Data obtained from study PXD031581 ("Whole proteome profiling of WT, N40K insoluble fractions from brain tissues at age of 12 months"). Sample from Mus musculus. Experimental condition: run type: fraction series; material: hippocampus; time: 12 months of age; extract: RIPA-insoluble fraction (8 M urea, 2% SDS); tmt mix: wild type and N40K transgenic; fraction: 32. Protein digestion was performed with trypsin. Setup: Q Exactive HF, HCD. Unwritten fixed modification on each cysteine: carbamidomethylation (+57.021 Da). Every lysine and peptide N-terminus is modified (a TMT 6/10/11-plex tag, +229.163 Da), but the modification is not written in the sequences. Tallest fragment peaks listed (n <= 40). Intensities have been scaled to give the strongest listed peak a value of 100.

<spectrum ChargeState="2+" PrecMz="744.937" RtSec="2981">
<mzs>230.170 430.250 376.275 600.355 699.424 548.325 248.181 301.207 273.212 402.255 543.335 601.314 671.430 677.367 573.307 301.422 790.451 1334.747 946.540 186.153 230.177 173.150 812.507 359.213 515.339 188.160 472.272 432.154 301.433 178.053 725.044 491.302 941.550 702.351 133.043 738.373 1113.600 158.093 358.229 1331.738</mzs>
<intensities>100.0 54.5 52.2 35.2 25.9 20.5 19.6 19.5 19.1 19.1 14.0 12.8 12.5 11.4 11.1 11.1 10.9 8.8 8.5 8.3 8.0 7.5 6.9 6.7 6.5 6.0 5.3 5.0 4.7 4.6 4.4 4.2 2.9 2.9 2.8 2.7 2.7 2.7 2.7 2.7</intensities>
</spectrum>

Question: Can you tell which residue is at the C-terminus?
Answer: That is lysine (K).

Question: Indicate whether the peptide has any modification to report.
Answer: No reportable modification.

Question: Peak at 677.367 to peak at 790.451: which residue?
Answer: The residue matching the gap of 113.084 is leucine or isoleucine (L/I), residue mass 113.084.

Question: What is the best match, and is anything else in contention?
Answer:
  AEIGVIEGDK	0.99

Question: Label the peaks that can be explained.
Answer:
230.170	cleaved tag
273.212	a1
301.207	b1
376.275	y1
402.255	a2
430.250	b2
491.302	y2
515.339	a3
543.335	b3
548.325	y3
600.355	b4
671.430	a5
677.367	y4
699.424	b5
790.451	y5
812.507	b6
941.550	b7
946.540	y7
1113.600	b9

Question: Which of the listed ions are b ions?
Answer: b1, b2, b3, b4, b5, b6, b7 and b9.

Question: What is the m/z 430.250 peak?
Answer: The m/z 430.250 peak is b2, meaning the first 2 residues (AE), charge 1+.

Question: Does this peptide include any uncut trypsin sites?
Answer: Zero.

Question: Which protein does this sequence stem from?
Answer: Advillin (Avil, O88398), residues 203 to 212.